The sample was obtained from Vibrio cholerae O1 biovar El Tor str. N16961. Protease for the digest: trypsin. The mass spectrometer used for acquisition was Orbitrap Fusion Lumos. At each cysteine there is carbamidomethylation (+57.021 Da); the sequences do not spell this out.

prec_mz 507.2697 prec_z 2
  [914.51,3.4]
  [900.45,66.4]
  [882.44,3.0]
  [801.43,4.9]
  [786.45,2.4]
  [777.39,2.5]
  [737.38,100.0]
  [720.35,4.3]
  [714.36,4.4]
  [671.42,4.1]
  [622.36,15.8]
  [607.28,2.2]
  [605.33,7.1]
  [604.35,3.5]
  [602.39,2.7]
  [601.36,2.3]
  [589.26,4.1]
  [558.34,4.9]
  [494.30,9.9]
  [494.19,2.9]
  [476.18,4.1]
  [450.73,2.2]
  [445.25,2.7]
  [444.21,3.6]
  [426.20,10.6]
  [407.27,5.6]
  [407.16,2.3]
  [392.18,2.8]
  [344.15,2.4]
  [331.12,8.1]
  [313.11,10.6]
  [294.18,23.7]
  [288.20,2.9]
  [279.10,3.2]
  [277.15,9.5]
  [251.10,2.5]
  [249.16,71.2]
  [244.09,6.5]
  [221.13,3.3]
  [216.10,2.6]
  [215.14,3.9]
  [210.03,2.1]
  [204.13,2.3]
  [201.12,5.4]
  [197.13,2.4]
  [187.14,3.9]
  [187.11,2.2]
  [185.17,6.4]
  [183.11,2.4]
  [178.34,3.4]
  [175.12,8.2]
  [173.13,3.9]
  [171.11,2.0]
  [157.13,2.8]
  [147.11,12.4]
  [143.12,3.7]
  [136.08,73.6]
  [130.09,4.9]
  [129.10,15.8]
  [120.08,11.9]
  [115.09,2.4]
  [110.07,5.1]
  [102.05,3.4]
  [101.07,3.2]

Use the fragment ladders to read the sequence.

From precursor m/z 507.2697 and charge 2+, the neutral mass comes to 1012.525 Da.

With water plus a proton (19.018) as the starting point, the y ladder from the C-terminus reads:
y1 147.11: +128.09 = K
y2 294.18: +147.07 = F
y3 407.27: +113.09 = L/I
y4 494.30: +87.03 = S
y5 622.36: +128.06 = Q
y6 737.38: +115.02 = D
y7 900.45: +163.07 = Y
Step from the last y ion to MH+: 113.08 = L/I

b fragments, read from the N-terminus, starting with one proton (1.007):
b2 277.15: +276.14 = possibly L/I + Y (order not shown)
b3 392.18: +115.03 = D
b5 607.28: +215.10 = possibly N + T, or Q + S (order not shown)
b6 720.35: +113.07 = L/I
From the final b ion to the whole peptide (MH+ minus water): 275.17 = possibly F + K (order not shown)

The peptide in the match is LYDQSIFK, at 1012.523 Da by calculation. Note that the steps do not separate L from I.

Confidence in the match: confident
Fragment matches: Q immonium = 101.07; F immonium = 120.08; y1-H2O = 129.10; y1-NH3 = 130.09; Y immonium = 136.08; y1 = 147.11; SI-CO internal = 173.13; SI-H2O internal = 183.11; SI internal = 201.12; QS internal = 216.10; DQ internal = 244.09; a2 = 249.16; YD-CO internal = 251.10; b2 = 277.15; YD internal = 279.10; y2 = 294.18; DQS-H2O internal = 313.11; DQS internal = 331.12; b3 = 392.18; YDQ internal = 407.16; y3 = 407.27; DQSI internal = 444.21; y7++ = 450.73; YDQS internal = 494.19; y4 = 494.30; b5-H2O = 589.26; y5-H2O = 604.35; y5-NH3 = 605.33; b5 = 607.28; y5 = 622.36; b6 = 720.35; y6 = 737.38; y7-H2O = 882.44; y7 = 900.45
Probably co-isolated: DDIIIGVNR (2+, m/z 507.78): y1 = 175.12; b3 = 344.15; y4 = 445.25; y5 = 558.34; y6 = 671.42